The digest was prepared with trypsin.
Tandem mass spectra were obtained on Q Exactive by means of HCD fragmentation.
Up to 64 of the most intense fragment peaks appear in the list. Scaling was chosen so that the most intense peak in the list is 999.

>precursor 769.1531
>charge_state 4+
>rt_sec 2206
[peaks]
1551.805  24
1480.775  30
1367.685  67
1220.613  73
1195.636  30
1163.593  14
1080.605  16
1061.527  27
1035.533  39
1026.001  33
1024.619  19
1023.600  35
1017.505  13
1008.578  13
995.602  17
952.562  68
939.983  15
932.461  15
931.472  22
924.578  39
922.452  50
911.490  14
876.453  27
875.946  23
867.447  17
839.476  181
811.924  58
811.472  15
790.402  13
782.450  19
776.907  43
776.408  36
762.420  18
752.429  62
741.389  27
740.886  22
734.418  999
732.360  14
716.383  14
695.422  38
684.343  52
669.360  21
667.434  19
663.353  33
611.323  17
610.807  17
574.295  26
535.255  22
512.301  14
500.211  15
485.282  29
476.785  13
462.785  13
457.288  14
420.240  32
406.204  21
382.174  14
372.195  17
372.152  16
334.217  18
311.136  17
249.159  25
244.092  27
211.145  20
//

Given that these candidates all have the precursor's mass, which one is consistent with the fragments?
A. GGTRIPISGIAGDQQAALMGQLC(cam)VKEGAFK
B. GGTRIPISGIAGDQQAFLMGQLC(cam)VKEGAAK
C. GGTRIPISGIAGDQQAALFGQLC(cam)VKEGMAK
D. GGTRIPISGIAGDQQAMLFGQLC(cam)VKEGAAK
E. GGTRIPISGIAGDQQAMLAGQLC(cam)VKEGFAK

Result: C, GGTRIPISGIAGDQQAALFGQLC(cam)VKEGMAK. Matched b and y fragment ions: 23 for A, 20 for B, 31 for C, 20 for D and 20 for E.

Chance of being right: 0.99
Annotation:
mz,ion
211.145,internal IP
244.092,internal DQ
372.152,internal DQQ
372.195,b4
420.240,b9 2+
457.288,a5
476.785,b10 2+
485.282,b5
512.301,b11 2+
535.255,y5
610.807,y11 2+
663.353,y6
684.343,y12 2+
695.422,b7
740.886,y13 2+
741.389,y13 2+ iso1
762.420,y7
776.408,y14 2+
776.907,y14 2+ iso1
782.450,b8
811.924,y15 2+
839.476,b9
867.447,y16-NH3 2+
875.946,y16 2+
876.453,y16 2+ iso1
922.452,y8
931.472,y17-NH3 2+
939.983,y17 2+
952.562,b10
995.602,a11
1023.600,b11
1026.001,y19 2+
1035.533,y9
1061.527,y20 2+
1080.605,b12
1163.593,y10
1195.636,b13
1220.613,y11
1367.685,y12
1480.775,y13
1551.805,y14